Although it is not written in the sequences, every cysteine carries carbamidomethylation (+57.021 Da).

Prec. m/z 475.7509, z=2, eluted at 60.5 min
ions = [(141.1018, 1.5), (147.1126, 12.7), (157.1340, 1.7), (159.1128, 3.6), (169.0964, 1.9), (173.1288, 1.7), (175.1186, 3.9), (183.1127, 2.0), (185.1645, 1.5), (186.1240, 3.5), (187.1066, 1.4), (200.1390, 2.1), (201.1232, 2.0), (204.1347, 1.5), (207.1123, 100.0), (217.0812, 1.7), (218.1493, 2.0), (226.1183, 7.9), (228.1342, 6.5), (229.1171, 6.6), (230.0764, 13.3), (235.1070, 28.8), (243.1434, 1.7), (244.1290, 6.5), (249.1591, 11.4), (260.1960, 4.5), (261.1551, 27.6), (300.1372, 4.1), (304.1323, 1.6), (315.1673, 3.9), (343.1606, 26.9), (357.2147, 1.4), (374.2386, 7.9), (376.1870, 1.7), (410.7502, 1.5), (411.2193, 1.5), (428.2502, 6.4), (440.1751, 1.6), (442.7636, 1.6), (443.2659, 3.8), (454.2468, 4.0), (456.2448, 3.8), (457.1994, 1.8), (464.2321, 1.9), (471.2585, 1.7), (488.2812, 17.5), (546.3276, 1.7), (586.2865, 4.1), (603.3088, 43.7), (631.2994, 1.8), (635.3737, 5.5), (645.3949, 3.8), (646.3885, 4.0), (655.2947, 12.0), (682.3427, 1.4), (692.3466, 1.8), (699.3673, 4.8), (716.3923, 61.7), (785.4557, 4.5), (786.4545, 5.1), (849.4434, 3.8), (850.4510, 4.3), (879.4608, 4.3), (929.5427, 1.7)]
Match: AYIDNLNK [strong, 90%]; or AYLDNLNK [very weak, 10%]
Mass alone cannot separate the I and L versions.
Error: +0.4 ppm
Intensity explained: 74%
Observed mass: 949.487 Da
Order not shown by the fragments: none
Marked peaks (best match): y1 = 147.1126 | y2 = 261.1551 | y3 = 374.2386 | y4 = 488.2812 | y5 = 603.3088 | y6 = 716.3923 | y7 = 879.4608 | b2 = 235.1070 | y2-H2O = 243.1434 | y2-NH3 = 244.1290 | y3-NH3 = 357.2147 | y4-NH3 = 471.2585 | y5-NH3 = 586.2865 | y6-NH3 = 699.3673 | a2 = 207.1123 | NL-CO internal = 200.1390 | ID-CO internal = 201.1232 | NL internal = 228.1342 | ID internal = 229.1171 | DN internal = 230.0764 | IDN internal = 343.1606 | IDNL internal = 456.2448 | DNLN internal = 457.1994
Likely interfering peptide: VGM(+15.99)VNTLAK [z=2] - y2 = 218.1493 | b3 = 304.1323 | y5 = 546.3276 | y6 = 645.3949 | y8 = 849.4434

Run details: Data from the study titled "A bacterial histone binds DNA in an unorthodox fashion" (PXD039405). Recorded for this sample: organism: Bdellovibrio bacteriovorus; material: cells; extract: whole cell extract; method: Q Exactive, HCD, 120 min gradient. The proteins had been digested by trypsin. For these spectra the fragmentation method was HCD.